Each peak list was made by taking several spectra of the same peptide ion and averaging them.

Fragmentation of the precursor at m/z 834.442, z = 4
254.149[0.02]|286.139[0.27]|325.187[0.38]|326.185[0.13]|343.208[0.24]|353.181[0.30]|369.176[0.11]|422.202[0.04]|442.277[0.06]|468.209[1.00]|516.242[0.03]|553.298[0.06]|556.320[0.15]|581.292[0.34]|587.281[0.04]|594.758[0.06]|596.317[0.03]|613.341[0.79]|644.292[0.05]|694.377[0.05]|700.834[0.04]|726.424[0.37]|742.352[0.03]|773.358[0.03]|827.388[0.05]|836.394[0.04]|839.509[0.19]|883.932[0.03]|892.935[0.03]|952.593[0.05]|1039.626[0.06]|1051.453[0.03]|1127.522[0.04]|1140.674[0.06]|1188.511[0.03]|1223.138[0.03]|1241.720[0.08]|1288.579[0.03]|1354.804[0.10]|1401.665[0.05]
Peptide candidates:
* Q(pyro)AGIDLLPVGDFAWYDHVLTTSLLLGNVPAR (very strong)
Modified residues: cyclisation to pyroglutamate on Q1; Formula: C155H236N38O44; Matched intensity: 90%; Protein's organism: Escherichia coli
Annotated peaks: [(343.208, "y3"), (442.277, "y4"), (556.320, "y5"), (613.341, "y6"), (726.424, "y7"), (839.509, "y8"), (952.593, "y9"), (1039.626, "y10"), (1140.674, "y11"), (1241.720, "y12"), (1354.804, "y13"), (1223.138, "y22²⁺"), (353.181, "b4"), (468.209, "b5"), (581.292, "b6"), (694.377, "b7"), (326.185, "y3-NH3"), (596.317, "y6-NH3"), (325.187, "a4"), (553.298, "a6"), (254.149, "int PVG"), (286.139, "int GID"), (369.176, "int PVGD"), (516.242, "int PVGDF"), (587.281, "int PVGDFA")]

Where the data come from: Species: Escherichia coli. Fragment ions were generated by HCD.